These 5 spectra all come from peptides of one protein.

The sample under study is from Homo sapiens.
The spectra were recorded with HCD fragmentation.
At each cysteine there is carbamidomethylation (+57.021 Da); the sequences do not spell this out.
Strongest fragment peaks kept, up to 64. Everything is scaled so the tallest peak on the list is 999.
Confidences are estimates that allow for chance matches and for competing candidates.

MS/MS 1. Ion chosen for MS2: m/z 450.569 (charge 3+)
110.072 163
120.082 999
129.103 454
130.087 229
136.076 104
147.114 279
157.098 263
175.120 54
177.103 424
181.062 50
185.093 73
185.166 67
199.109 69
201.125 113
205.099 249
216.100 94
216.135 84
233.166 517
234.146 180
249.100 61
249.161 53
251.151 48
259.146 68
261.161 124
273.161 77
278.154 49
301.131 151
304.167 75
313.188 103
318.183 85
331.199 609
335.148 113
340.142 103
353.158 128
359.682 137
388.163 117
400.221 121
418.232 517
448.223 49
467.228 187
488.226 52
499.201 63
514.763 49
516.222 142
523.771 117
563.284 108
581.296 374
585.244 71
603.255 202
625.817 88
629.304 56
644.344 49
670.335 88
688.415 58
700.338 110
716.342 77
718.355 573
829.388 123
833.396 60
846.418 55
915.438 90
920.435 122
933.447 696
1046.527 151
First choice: VGFISQHYSPSK
Certainty: 99%
Matched peaks: 110.072 = immonium H; 120.082 = immonium F; 129.103 = a2; 130.087 = y1-17; 136.076 = immonium Y; 147.114 = y1; 157.098 = b2; 177.103 = GF-28 internal; 185.093 = SP internal; 201.125 = IS internal; 205.099 = GF internal; 216.100 = SQ internal; 216.135 = y2-18; 233.166 = FI-28 internal; 234.146 = y2; 261.161 = FI internal; 301.131 = HY internal; 304.167 = b3; 313.188 = y3-18; 318.183 = GFI internal; 331.199 = y3; 335.148 = SQH-18 internal; 353.158 = SQH internal; 359.682 = y6^2+; 388.163 = HYS internal; 400.221 = y4-18; 418.232 = y4; 467.228 = y8^2+; 514.763 = y9-18^2+; 516.222 = SQHY internal; 523.771 = y9^2+; 563.284 = y5-18; 581.296 = y5; 625.817 = y11^2+; 700.338 = y6-18; 718.355 = y6; 829.388 = y7-17; 846.418 = y7; 915.438 = b8-17; 933.447 = y8; 1046.527 = y9

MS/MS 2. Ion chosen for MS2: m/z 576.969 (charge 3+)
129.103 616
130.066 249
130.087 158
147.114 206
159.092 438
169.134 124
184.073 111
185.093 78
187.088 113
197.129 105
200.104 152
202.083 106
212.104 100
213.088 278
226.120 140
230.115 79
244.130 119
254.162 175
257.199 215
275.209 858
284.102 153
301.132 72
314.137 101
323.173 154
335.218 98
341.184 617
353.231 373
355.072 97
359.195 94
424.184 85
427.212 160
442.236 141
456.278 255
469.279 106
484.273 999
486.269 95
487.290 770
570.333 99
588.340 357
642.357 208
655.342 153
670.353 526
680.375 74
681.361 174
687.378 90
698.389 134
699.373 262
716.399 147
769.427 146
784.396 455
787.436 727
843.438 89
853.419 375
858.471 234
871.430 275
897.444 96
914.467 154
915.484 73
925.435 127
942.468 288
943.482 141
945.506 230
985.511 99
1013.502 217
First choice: RPVMWNSAAQTPDKK
Certainty: 99%
Matched peaks: 129.103 = y1-18; 130.087 = y1-17; 147.114 = y1; 159.092 = immonium W; 169.134 = PV-28 internal; 184.073 = NS-18 internal; 185.093 = PD-28 internal; 197.129 = PV internal; 200.104 = AQ internal; 202.083 = NS internal; 212.104 = QT-18 internal; 213.088 = PD internal; 230.115 = QT internal; 244.130 = DK internal; 254.162 = b2; 257.199 = y2-18; 275.209 = y2; 301.132 = WN internal; 314.137 = TPD internal; 335.218 = b3-18; 341.184 = PDK internal; 353.231 = b3; 427.212 = b7-18^2+; 442.236 = TPDK internal; 456.278 = a4; 469.279 = y4-18; 484.273 = b4; 487.290 = y4; 570.333 = y5-18; 588.340 = y5; 642.357 = a5; 670.353 = b5; 698.389 = y6-18; 699.373 = y6-17; 716.399 = y6; 769.427 = y7-18; 784.396 = b6; 787.436 = y7; 843.438 = a7; 853.419 = b7-18; 858.471 = y8; 871.430 = b7; 914.467 = a8; 925.435 = b8-17; 942.468 = b8; 945.506 = y9; 985.511 = a9; 1013.502 = b9

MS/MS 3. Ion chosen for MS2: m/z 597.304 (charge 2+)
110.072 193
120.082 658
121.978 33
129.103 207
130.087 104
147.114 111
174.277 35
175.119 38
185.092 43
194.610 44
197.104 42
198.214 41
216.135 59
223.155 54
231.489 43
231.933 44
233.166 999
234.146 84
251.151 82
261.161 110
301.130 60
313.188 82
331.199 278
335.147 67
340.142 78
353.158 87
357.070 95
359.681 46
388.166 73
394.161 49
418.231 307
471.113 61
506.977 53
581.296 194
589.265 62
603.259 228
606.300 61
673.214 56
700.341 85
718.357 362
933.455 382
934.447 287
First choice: FISQHYSPSK
Certainty: 99%
Matched peaks: 110.072 = immonium H; 120.082 = immonium F; 129.103 = y1-18; 130.087 = y1-17; 147.114 = y1; 185.092 = SP internal; 216.135 = y2-18; 233.166 = a2; 234.146 = y2; 261.161 = b2; 301.130 = HY internal; 313.188 = y3-18; 331.199 = y3; 335.147 = SQH-18 internal; 353.158 = SQH internal; 359.681 = y6^2+; 388.166 = HYS internal; 418.231 = y4; 581.296 = y5; 700.341 = y6-18; 718.357 = y6; 933.455 = y8

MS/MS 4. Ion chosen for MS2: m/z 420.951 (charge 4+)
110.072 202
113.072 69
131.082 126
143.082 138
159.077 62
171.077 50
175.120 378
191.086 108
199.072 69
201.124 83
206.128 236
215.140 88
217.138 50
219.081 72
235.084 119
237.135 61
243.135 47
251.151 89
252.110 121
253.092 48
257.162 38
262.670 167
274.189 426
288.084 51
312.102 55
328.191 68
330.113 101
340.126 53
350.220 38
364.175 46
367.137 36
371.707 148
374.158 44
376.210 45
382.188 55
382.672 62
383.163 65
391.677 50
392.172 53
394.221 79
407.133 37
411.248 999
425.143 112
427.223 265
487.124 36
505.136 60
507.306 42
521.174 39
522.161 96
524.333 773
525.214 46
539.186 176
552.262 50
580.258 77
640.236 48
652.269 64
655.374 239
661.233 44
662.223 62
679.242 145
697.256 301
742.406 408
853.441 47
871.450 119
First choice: GTNHDGDIESMLHVR
Certainty: 99%
Matched peaks: 110.072 = immonium H; 131.082 = a2; 159.077 = b2; 175.120 = y1; 191.086 = SM-28 internal; 206.128 = y3^2+; 215.140 = IE-28 internal; 219.081 = SM internal; 237.135 = HV internal; 243.135 = IE internal; 251.151 = LH internal; 252.110 = NH internal; 253.092 = HD internal; 257.162 = y2-17; 262.670 = y4^2+; 274.189 = y2; 288.084 = DGD internal; 328.191 = y5^2+; 340.126 = b7-18^2+; 350.220 = LHV internal; 367.137 = NHD internal; 371.707 = y6^2+; 392.172 = b4-18; 394.221 = y3-17; 411.248 = y3; 425.143 = HDGD internal; 427.223 = y7-18^2+; 507.306 = y4-17; 524.333 = y4; 655.374 = y5; 679.242 = b7-18; 697.256 = b7; 742.406 = y6; 853.441 = y7-18; 871.450 = y7

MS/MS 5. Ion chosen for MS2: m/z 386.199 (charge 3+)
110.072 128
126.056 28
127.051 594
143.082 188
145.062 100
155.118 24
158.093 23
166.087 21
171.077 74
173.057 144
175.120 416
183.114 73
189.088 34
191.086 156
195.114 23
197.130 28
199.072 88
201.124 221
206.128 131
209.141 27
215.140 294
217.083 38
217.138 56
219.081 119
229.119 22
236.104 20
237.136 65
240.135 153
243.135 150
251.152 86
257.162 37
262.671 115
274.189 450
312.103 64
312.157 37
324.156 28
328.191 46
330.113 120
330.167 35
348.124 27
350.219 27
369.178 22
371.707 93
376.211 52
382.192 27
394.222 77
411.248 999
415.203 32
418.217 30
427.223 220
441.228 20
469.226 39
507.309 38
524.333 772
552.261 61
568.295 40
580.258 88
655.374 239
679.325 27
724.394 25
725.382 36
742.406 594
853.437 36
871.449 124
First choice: GDIESMLHVR
Certainty: 99%
Matched peaks: 110.072 = immonium H; 145.062 = a2; 158.093 = y1-17; 173.057 = b2; 175.120 = y1; 189.088 = ES-28 internal; 191.086 = SM-28 internal; 199.072 = ES-18 internal; 201.124 = DI-28 internal; 206.128 = y3^2+; 209.141 = HV-28 internal; 215.140 = IE-28 internal; 217.083 = ES internal; 219.081 = SM internal; 229.119 = DI internal; 237.136 = HV internal; 243.135 = IE internal; 251.152 = LH internal; 257.162 = y2-17; 262.671 = y4^2+; 274.189 = y2; 312.157 = IES-18 internal; 328.191 = y5^2+; 330.113 = ESM-18 internal; 330.167 = IES internal; 348.124 = ESM internal; 350.219 = LHV internal; 371.707 = y6^2+; 382.192 = MLH internal; 394.222 = y3-17; 411.248 = y3; 427.223 = y7-18^2+; 469.226 = SMLH internal; 507.309 = y4-17; 524.333 = y4; 655.374 = y5; 724.394 = y6-18; 725.382 = y6-17; 742.406 = y6; 853.437 = y7-18; 871.449 = y7

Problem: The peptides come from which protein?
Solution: Raftlin-2 (RFTN2, Q52LD8).

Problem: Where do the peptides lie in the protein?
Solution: VGFISQHYSPSK (158-169), FISQHYSPSK (160-169), GTNHDGDIESMLHVR (173-187), GDIESMLHVR (178-187), RPVMWNSAAQTPDKK (399-413).

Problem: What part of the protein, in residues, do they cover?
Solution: 42 of 501 amino acid residues (8%).